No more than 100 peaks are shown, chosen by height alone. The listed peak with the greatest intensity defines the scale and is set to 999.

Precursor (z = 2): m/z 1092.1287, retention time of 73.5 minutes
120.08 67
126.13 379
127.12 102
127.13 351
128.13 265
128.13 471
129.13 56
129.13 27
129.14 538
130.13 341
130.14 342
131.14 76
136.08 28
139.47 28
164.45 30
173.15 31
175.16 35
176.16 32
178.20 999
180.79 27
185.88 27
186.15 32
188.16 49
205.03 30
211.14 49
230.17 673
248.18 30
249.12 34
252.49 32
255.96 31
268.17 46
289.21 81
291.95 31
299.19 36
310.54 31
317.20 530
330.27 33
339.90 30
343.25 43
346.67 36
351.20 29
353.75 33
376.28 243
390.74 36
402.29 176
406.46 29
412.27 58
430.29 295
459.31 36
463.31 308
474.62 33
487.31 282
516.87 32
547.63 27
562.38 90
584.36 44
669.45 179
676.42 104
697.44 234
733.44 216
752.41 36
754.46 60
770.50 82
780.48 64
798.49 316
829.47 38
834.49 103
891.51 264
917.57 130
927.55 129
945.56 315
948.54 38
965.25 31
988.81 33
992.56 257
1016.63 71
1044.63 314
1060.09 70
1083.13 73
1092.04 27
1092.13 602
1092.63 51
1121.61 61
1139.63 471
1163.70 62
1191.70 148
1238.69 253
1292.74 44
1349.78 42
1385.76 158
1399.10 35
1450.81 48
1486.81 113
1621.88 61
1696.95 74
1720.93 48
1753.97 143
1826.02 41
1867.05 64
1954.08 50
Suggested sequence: (+229.16)-SIGPLTFVFTGTGNVSK(+229.16)
ID confidence: very strong, 99%
Modifications: a TMT 6/10/11-plex tag on the N-terminus and a TMT 6/10/11-plex tag on K17
Chemical formula: C95[13C]8H165N21[15N]2O28
Theoretical neutral mass: 2182.2403 Da
Precursor error: +1.1 ppm
Explained intensity: 82%
Bond coverage: 16 of 16
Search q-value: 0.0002
From protein: Alpha-aminoadipic semialdehyde synthase, mitochondrial (Aass, Q99K67)
Protein's organism: Mus musculus
Precursor neutral mass: 2182.243 Da
Stretches of unproven order: none
Peak annotations:
mz,ion
230.17,intact tag
1092.13,p++
129.14,reporter
317.20,b1
1139.63,y9
128.13,reporter
126.13,reporter
127.13,reporter
130.14,reporter
130.13,reporter
798.49,b6
945.56,b7
1044.63,b8
463.31,y2
430.29,b2
487.31,b3
128.13,reporter
891.51,y7
992.56,y8
1238.69,y10
376.28,y1
697.44,b5
733.44,y5
669.45,a5
402.29,a2
1385.76,y11
1191.70,b9
1753.97,y15
917.57,a7
927.55,b7-H2O
1486.81,y12
676.42,y4
834.49,y6
127.12,reporter
562.38,y3
770.50,a6
289.21,a1
131.14,reporter
1696.95,y14
1083.13,p-H2O++
1016.63,a8
120.08,immonium F
1867.05,y16
780.48,b6-H2O
1163.70,a9
1621.88,b14
1121.61,y9-H2O
412.27,b2-H2O
129.13,reporter
1092.63,p++ isotope
211.14,PL internal
1720.93,b15
1450.81,b12
268.17,IGP internal
584.36,b4
1292.74,b10
459.31,a3
249.12,TF internal
129.13,reporter

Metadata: The sample analysed here came from Mus musculus. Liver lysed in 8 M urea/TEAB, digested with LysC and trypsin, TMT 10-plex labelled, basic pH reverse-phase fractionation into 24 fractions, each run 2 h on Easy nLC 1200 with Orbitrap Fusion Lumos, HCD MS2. Recorded for this sample: run type: fraction series; material: liver; genotype: Hlcs floxed; time: 24 h fasted; tmt mix: eGFP-injected control and iCre-injected Hlcs liver knockout; fraction: 24. The protease here was trypsin. Data were collected with HCD fragmentation on Orbitrap Fusion Lumos.